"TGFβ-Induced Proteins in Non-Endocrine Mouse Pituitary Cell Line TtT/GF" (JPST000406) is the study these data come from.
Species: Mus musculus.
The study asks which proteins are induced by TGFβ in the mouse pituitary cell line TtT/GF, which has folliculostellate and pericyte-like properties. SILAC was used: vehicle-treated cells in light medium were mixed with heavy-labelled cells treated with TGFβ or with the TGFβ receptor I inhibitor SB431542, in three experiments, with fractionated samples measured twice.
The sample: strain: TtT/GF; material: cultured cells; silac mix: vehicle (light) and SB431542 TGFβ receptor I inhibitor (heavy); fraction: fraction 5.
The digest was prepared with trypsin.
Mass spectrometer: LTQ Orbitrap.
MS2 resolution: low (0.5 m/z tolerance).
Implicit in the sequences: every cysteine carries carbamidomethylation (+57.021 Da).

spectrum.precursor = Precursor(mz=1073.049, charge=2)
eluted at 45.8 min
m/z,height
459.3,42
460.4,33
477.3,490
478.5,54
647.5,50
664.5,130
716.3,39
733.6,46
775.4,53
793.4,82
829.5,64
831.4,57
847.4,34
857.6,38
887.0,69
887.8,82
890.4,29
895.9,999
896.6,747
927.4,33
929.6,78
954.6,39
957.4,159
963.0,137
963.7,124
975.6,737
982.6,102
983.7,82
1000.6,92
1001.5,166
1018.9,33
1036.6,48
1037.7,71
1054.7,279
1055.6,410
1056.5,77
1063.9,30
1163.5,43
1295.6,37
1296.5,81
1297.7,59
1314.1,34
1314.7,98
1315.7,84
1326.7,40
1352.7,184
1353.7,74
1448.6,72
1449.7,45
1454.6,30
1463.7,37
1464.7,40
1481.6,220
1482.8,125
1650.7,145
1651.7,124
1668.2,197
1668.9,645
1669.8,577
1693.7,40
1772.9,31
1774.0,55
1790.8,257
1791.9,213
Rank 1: GYK(+6)PPDEGPSEYQTIPLNK(+6) (confidence 0.99)
Modified residues: a heavy SILAC label on K3 and a heavy SILAC label on K19
Calculated monoisotopic mass: 2144.0829 Da
Backbone bonds with an ion: 10 of 18
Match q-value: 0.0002
From protein: COP9 signalosome complex subunit 5 (Cops5, O35864)
Residues: 192-210
Protein's organism: Mus musculus
Observed mass: 2144.083 Da
Explained peaks:
m/z 477.3: y4
m/z 982.6: y8
m/z 1295.6: y11
m/z 1352.7: y12
m/z 1481.6: y13
m/z 1693.7: y15
m/z 847.4: y15^2
m/z 1790.8: y16
m/z 895.9: y16^2
m/z 963.0: y17^2
m/z 664.5: b6
m/z 793.4: b7
m/z 1163.5: b11
m/z 1326.7: b12
m/z 1454.6: b13
m/z 1668.9: b15
m/z 459.3: y4-H2O
m/z 1463.7: y13-H2O
m/z 1464.7: y13-NH3
m/z 1772.9: y16-H2O
m/z 1774.0: y16-NH3
m/z 647.5: b6-NH3
m/z 775.4: b7-H2O
m/z 929.6: b9-H2O
m/z 1650.7: b15-H2O
m/z 478.5: y4 iso1
m/z 1353.7: y12 iso1
m/z 1482.8: y13 iso1
m/z 1651.7: b15-H2O iso1
m/z 1669.8: b15 iso1
m/z 1791.9: y16 iso1